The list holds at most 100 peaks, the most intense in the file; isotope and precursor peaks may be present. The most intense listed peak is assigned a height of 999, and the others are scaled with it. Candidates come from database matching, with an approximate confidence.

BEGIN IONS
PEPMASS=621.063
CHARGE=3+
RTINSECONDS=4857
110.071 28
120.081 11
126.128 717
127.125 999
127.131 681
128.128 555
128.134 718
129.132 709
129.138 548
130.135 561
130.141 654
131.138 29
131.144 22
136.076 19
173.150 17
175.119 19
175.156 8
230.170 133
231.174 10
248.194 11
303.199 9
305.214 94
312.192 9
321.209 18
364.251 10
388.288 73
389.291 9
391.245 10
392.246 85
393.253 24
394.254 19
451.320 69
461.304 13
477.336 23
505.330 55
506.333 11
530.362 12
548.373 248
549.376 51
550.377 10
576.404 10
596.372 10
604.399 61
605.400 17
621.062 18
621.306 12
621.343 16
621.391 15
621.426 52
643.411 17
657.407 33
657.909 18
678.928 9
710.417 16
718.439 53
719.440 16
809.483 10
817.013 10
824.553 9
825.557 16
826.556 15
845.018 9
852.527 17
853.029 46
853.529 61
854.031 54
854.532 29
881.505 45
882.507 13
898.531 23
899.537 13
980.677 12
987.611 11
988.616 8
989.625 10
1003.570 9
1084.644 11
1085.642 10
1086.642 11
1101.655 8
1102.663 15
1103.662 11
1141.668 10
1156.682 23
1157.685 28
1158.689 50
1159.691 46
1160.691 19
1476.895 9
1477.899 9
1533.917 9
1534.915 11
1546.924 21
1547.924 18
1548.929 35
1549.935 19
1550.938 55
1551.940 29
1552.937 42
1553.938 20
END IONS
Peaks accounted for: 126.128: tag reporter, 127.125: tag reporter, 127.131: tag reporter, 128.128: tag reporter, 128.134: tag reporter, 129.132: tag reporter, 129.138: tag reporter, 130.135: tag reporter, 130.141: tag reporter, 131.138: tag reporter, 131.144: tag reporter, 136.076: immonium Y, 305.214: cleaved tag, 364.251: a1, 392.246: b1, 393.253: b1 M+1, 451.320: y1, 477.336: a2, 505.330: b2, 506.333: b2 M+1, 530.362: y2-H2O, 548.373: y2, 549.376: y2 M+1, 550.377: y2 M+2, 576.404: a3, 604.399: b3, 605.400: b3 M+1, 621.062: precursor^3+, 621.391: precursor^3+ M+1, 657.407: b6^2+, 657.909: b6^2+ M+1, 678.928: y6^2+, 710.417: internal-NYK[TMTpro], 718.439: b4, 719.440: b4 M+1, 809.483: internal-VNYK[TMTpro], 881.505: b5, 882.507: b5 M+1, 980.677: y3
Peptide: [TMTpro]-SIVNYK[TMTpro]PK[TMTpro], confident
Molecular formula: C68[13C]21H148N14[15N]6O21
Monoisotopic mass: 1860.1655 Da
Explained intensity: 84%
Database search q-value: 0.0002
Source protein: Alpha-actinin-1 (ACTN1, P12814)
Organism: Homo sapiens
Residues whose order the peaks leave open: none

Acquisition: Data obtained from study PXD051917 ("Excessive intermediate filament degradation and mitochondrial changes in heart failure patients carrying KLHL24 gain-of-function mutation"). Origin (species): Homo sapiens. Protein digestion was performed with trypsin. Spectra from Orbitrap Exploris 480, fragmentation method HCD.